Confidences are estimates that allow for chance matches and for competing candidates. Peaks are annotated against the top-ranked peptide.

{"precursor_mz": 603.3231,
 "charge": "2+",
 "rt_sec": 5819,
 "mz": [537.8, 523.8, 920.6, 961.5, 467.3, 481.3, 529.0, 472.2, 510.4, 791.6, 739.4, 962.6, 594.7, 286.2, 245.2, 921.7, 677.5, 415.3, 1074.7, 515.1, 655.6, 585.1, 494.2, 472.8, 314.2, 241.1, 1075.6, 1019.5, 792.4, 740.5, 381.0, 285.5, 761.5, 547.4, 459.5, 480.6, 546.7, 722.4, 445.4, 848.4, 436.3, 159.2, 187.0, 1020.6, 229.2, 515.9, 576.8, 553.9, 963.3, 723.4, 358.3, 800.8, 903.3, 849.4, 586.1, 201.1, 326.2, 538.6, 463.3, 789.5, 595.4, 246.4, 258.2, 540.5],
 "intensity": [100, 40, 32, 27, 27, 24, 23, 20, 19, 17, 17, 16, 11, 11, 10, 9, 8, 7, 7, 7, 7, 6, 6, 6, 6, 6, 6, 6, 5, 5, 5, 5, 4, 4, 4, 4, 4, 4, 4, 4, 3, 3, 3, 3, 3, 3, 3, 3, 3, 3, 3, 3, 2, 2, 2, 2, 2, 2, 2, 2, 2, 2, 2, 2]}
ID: none found
Neutral mass: 1204.632 Da

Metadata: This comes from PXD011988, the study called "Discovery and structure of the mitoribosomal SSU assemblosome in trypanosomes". The sample analysed here came from Trypanosoma brucei brucei TREU927. The sample: strain: TREU927; material: affinity-purified mitoribosomal small subunit assembly intermediate. Peptides were produced with trypsin as the protease. Measured on LTQ Orbitrap Elite. MS2 resolution: low (0.5 m/z tolerance).